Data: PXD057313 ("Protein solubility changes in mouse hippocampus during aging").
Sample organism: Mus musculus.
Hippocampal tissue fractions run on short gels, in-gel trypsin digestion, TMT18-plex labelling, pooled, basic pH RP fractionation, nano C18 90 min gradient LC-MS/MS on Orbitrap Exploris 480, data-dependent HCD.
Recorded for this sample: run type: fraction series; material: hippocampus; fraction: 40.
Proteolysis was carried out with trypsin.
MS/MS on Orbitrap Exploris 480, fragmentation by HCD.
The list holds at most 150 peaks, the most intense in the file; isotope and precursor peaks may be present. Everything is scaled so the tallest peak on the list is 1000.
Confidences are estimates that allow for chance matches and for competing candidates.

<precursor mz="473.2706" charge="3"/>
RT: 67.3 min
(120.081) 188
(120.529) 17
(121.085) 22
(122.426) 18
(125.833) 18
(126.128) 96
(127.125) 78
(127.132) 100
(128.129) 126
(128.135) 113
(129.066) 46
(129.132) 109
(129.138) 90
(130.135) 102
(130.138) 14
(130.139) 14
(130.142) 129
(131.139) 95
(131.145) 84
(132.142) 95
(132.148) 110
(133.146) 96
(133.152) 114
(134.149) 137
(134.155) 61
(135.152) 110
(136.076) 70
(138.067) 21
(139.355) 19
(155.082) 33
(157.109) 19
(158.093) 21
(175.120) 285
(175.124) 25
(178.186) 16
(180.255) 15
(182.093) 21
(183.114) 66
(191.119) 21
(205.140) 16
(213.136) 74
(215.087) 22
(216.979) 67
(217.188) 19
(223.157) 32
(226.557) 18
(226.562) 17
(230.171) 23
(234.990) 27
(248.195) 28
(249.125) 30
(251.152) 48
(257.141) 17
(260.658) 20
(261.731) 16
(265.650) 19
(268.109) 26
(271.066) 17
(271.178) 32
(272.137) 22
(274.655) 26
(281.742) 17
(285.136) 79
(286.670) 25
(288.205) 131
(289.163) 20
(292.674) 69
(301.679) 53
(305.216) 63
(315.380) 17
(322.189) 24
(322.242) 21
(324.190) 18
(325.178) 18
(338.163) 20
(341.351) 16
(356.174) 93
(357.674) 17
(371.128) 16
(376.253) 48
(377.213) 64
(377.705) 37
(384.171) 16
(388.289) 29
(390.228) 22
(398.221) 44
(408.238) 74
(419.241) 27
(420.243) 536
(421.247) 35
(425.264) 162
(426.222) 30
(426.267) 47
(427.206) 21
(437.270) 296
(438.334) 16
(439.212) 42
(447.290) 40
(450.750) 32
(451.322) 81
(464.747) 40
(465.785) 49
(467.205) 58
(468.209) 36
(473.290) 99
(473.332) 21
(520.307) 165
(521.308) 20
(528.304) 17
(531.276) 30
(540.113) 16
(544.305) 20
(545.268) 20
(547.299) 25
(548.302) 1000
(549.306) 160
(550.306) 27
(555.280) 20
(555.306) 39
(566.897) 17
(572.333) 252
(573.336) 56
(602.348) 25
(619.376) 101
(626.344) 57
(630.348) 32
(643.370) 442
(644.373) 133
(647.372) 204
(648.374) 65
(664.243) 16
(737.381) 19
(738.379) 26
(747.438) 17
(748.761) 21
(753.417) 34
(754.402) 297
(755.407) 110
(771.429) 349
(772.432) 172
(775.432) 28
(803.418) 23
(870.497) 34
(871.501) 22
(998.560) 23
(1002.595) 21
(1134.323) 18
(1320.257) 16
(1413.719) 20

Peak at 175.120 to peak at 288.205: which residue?
With a residue mass of 113.084, leucine or isoleucine (L/I) matches the gap of 113.085.

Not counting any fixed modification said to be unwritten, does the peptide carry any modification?
Yes. To be listed: a TMTpro tag on the N-terminus.

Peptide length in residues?
9 residues in total.

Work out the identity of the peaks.
175.120 [y1], 288.205 [y2], 425.264 [y3], 213.136 [y3^2], 572.333 [y4], 286.670 [y4^2], 643.370 [y5], 322.189 [y5^2], 771.429 [y6], 870.497 [y7], 998.560 [y8], 420.243 [b1], 548.302 [b2], 647.372 [b3], 775.432 [b4], 157.109 [y1-H2O], 158.093 [y1-NH3], 271.178 [y2-NH3], 408.238 [y3-NH3], 555.306 [y4-NH3], 626.344 [y5-NH3], 754.402 [y6-NH3], 377.705 [y6-NH3^2], 531.276 [b2-NH3], 630.348 [b3-NH3], 520.307 [a2], 619.376 [a3], 747.438 [a4], 223.157 [internal HL-CO], 251.152 [internal HL], 257.141 [internal FH-CO], 285.136 [internal FH], 356.174 [internal AFH], 398.221 [internal FHL], 120.081 [imm(F)], 305.216 [cleaved tag], 126.128 [tag reporter], 127.125 [tag reporter], 127.132 [tag reporter], 128.129 [tag reporter], 128.135 [tag reporter], 129.132 [tag reporter], 129.138 [tag reporter], 130.135 [tag reporter], 130.138 [tag reporter], 130.139 [tag reporter], 130.142 [tag reporter], 131.139 [tag reporter], 131.145 [tag reporter], 132.142 [tag reporter], 132.148 [tag reporter], 133.146 [tag reporter], 133.152 [tag reporter], 134.149 [tag reporter], 134.155 [tag reporter], 135.152 [tag reporter], 121.085 [imm(F)+i], 421.247 [b1+i], 426.267 [y3+i], 521.308 [a2+i], 549.306 [b2+i], 550.306 [b2+2i], 573.336 [y4+i], 644.373 [y5+i], 648.374 [b3+i], 755.407 [y6-NH3+i], 772.432 [y6+i], 871.501 [y7+i]

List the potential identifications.
(tmtpro)-DQVQAFHLR, probability 0.99

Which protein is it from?
Cilia- and flagella-associated protein 74 (Cfap74, Q3UY96), residues 67 to 75.

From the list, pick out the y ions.
y1, y2, y3, y4, y5, y6, y7 and y8.

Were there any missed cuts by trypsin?
Missed sites: 0.